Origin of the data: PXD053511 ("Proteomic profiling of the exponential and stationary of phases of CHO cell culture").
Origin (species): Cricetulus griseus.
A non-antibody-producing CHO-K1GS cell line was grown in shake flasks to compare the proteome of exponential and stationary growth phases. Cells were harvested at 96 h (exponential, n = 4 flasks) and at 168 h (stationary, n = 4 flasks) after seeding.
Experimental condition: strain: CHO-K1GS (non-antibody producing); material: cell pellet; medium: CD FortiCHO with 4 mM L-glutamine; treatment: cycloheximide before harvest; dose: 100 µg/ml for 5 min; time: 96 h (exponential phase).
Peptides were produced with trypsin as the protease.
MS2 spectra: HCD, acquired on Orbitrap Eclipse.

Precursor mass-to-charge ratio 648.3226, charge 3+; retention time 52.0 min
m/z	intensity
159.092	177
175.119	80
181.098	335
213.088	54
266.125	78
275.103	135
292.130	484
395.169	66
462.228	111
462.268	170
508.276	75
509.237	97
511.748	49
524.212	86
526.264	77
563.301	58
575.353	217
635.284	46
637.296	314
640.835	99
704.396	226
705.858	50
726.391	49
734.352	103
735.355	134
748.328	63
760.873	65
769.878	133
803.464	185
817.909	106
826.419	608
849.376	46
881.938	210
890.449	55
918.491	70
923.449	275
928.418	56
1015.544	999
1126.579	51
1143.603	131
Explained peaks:
175.119 y1+
462.268 y4+
575.353 y5+
704.396 y6+
803.464 y7+
918.491 y8+
1015.544 y9+
508.276 y9++
1143.603 y10+
640.835 y11++
769.878 y13++
826.419 y14++
890.449 y15++
292.130 b2+
928.418 b7+
1126.579 y10-NH3+
563.301 y10-H2O++
760.873 y13-H2O++
817.909 y14-NH3++
881.938 y15-NH3++
275.103 b2-NH3+
213.088 PD internal
266.125 HQ internal
395.169 EHQ internal
509.237 IEEH internal
524.212 EEHQ internal
Leading candidate: YQIEEHQPDVELSTVR
Posterior probability: 0.99
Elemental formula: C84H131N23O30 | Theoretical neutral mass: 1941.9432 Da | Precursor mass error: +1.4 ppm | Share of listed intensity explained: 71% | Bonds covered: 12 of 15 | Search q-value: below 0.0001 | Taxon: Cricetulus griseus | Neutral mass: 1941.946 Da